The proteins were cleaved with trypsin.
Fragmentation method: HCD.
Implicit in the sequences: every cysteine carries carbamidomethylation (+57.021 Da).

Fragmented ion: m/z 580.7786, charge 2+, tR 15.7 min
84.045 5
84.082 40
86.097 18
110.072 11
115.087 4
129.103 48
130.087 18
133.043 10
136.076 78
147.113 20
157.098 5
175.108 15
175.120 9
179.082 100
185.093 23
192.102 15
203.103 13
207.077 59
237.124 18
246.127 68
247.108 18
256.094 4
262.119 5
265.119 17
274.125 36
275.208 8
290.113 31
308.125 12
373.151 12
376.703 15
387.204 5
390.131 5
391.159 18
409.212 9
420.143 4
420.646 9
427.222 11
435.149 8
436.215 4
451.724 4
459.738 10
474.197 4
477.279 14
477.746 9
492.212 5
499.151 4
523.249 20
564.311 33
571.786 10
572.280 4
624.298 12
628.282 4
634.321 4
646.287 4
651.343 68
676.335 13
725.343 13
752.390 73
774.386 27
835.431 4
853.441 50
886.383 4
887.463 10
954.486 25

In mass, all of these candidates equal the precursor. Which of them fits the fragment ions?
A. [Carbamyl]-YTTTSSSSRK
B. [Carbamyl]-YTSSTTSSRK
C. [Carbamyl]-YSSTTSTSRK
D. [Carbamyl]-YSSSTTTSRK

Candidate A. Series b and y, matched ions: 12 for A, 8 for B, 4 for C and 4 for D.

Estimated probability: 99%
Assigned peaks: Imm-K-NH3 = 84.082, y1-H2O = 129.103, y1-NH3 = 130.087, Imm-Y = 136.076, y1 = 147.113, TT-CO internal = 175.108, a1 = 179.082, TT-H2O internal = 185.093, TT internal = 203.103, b1 = 207.077, b2-H2O = 290.113, b2 = 308.125, y7^2 = 376.703, b3-H2O = 391.159, y8^2 = 427.222, y4 = 477.279, y9^2 = 477.746, b4-H2O = 492.212, y5 = 564.311, y6-NH3 = 634.321, y6 = 651.343, y7 = 752.390, y8-H2O = 835.431, y8 = 853.441, y9 = 954.486